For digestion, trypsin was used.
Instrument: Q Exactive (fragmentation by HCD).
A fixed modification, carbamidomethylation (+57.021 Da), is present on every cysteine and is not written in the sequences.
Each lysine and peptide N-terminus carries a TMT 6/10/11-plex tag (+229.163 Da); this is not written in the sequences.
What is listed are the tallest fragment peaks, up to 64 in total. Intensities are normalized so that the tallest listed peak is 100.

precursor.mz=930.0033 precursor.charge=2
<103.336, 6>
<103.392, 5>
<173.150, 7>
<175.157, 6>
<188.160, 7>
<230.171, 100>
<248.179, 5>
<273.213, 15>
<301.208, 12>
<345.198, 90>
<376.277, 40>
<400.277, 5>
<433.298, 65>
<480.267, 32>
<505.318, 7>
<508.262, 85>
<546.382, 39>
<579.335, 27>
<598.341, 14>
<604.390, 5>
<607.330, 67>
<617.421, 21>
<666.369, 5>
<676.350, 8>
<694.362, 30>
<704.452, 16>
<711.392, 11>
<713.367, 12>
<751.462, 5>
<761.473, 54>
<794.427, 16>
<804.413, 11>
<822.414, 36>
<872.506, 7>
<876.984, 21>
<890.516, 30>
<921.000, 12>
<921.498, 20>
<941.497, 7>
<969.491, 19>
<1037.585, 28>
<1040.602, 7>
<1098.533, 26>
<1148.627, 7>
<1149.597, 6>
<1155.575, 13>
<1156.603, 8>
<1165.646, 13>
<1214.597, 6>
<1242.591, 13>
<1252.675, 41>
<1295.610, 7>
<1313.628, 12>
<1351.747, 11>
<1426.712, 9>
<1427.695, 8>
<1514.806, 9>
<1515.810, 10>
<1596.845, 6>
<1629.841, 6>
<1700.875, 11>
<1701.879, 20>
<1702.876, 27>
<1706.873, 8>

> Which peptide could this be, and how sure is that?
1. DYVSQFEGSALGK - 99%

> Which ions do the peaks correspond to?
230.171 is whole tag, 345.198 is b_1, 376.277 is y_1, 433.298 is y_2, 480.267 is a_2, 508.262 is b_2, 546.382 is y_3, 579.335 is a_3, 607.330 is b_3, 617.421 is y_4, 666.369 is a_4, 676.350 is b_4-18, 694.362 is b_4, 704.452 is y_5, 761.473 is y_6, 794.427 is a_5, 804.413 is b_5-18, 822.414 is b_5, 872.506 is y_7-18, 890.516 is y_7, 921.000 is parent-18^2, 921.498 is parent-17^2, 941.497 is a_6, 969.491 is b_6, 1037.585 is y_8, 1098.533 is b_7, 1148.627 is y_9-17, 1165.646 is y_9, 1214.597 is a_9, 1242.591 is b_9, 1252.675 is y_10, 1295.610 is b_10-18, 1313.628 is b_10, 1351.747 is y_11, 1426.712 is b_11, 1514.806 is y_12, 1515.810 is y_12 M+1

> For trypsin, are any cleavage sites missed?
No missed sites.